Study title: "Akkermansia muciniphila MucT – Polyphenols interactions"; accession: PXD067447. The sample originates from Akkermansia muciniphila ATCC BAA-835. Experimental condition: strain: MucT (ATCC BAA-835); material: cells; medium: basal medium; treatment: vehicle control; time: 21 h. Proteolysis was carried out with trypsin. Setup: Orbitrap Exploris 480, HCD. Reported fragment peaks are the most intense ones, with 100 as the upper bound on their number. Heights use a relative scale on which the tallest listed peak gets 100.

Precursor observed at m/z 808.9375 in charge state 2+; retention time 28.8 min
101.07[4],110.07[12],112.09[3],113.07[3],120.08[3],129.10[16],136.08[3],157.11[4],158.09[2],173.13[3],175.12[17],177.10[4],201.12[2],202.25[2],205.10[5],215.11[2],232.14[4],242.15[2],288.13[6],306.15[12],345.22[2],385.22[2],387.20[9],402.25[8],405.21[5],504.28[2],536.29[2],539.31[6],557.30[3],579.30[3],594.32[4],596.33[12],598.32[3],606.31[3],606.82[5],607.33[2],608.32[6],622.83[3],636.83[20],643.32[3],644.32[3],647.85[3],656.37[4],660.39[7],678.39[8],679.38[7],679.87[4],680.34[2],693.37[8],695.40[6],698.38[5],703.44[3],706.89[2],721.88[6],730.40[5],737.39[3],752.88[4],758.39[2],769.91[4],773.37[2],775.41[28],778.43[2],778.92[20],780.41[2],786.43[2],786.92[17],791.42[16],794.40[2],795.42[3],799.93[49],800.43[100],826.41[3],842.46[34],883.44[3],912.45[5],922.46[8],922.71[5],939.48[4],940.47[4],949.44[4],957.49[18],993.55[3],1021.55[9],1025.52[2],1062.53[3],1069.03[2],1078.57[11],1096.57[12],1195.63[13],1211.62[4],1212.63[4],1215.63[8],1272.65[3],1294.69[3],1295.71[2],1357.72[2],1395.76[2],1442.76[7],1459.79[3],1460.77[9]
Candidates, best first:
#1 GFTVVRDFVGHGIGR, probability 99%
Chemical formula: C73H113N23O19 | Calculated mass: 1615.8583 Da | Precursor error: +1.3 ppm | Explained intensity: 69% | From protein: Methionine aminopeptidase (map, B2UQN2) | Position in protein: 161-175 | Organism: Akkermansia muciniphila | Neutral mass: 1615.860 Da | Order taken from the database: G1-F2
Marked peaks: 110.07 -> immonium H | 112.09 -> immonium R-NH3 | 120.08 -> immonium F | 157.11 -> y1-H2O | 158.09 -> y1-NH3 | 173.13 -> int(TV-CO) | 175.12 -> y1 | 177.10 -> a2 | 201.12 -> int(TV) | 205.10 -> b2 | 215.11 -> y2-NH3 | 232.14 -> y2 | 288.13 -> b3-H2O | 306.15 -> b3 | 345.22 -> y3 | 385.22 -> y4-NH3 | 387.20 -> b4-H2O | 402.25 -> y4 | 405.21 -> b4 | 504.28 -> b5 | 539.31 -> y5 | 557.30 -> y10(2+) | 579.30 -> y6-NH3 | 596.33 -> y6 | 598.32 -> y11-NH3(2+) | 608.32 -> b11(2+) | 636.83 -> b12(2+) | 647.85 -> y12-NH3(2+) | 656.37 -> y12(2+) | 660.39 -> b6 | 693.37 -> b13(2+) | 695.40 -> y7 | 698.38 -> y13-NH3(2+) | 706.89 -> y13(2+) | 721.88 -> b14(2+) | 758.39 -> b7-NH3 | 775.41 -> b7 | 799.93 -> precursor-H2O(2+) | 800.43 -> precursor-NH3(2+) | 842.46 -> y8 | 939.48 -> y9-H2O | 940.47 -> y9-NH3 | 957.49 -> y9 | 993.55 -> a9 | 1021.55 -> b9 | 1078.57 -> b10 | 1096.57 -> y10-NH3 | 1195.63 -> y11-NH3 | 1215.63 -> b11 | 1272.65 -> b12 | 1395.76 -> y13-NH3 | 1442.76 -> b14